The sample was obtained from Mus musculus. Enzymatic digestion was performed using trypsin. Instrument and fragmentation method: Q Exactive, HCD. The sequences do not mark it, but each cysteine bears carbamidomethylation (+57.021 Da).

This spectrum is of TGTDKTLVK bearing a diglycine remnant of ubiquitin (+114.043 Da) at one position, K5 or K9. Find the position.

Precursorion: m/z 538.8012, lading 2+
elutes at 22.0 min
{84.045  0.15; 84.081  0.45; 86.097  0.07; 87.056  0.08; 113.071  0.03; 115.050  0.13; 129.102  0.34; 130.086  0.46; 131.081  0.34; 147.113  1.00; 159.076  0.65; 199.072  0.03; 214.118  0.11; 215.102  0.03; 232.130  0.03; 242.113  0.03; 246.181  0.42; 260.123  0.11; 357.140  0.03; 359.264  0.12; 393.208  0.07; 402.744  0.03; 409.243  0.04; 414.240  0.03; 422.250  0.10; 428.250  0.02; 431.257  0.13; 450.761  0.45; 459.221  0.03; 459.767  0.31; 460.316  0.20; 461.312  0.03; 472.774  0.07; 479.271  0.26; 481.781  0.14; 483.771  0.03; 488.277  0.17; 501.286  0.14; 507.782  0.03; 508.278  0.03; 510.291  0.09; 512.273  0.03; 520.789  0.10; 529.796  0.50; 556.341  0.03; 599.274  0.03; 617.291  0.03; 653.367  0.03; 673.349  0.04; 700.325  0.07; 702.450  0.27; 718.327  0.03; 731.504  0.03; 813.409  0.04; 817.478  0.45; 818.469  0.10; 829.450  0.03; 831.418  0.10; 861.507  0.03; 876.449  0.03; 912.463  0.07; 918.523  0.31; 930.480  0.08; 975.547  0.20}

So it is K5: TGTDK(+114.04)TLVK. The signal assigned to y1 at 147.113, y2 at 246.181 and y4 at 460.316 is compatible with K5 and not with K9.

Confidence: 0.99
Fragment assignments: 147.113 y1, 159.076 b2, 529.796 precursor-H2O++, 130.086 y1-NH3, 84.081 imm(K-NH3), 817.478 y6, 450.761 y7-H2O++, 246.181 y2, 129.102 y1-H2O, 131.081 a2, 459.767 y7++, 918.523 y7, 702.450 y5, 479.271 y8-H2O++, 460.316 y4, 975.547 y8, 488.277 y8++, 359.264 y3, 260.123 b3, 831.418 b7, 930.480 b8, 86.097 imm(L/I), 700.325 b6-H2O, 813.409 b7-H2O, 409.243 y6++, 459.221 int. TDK(+114.04), 556.341 int. K(+114.04)TLV, 232.130 a3, 617.291 b5, 357.140 b4-H2O, 599.274 b5-H2O, 242.113 b3-H2O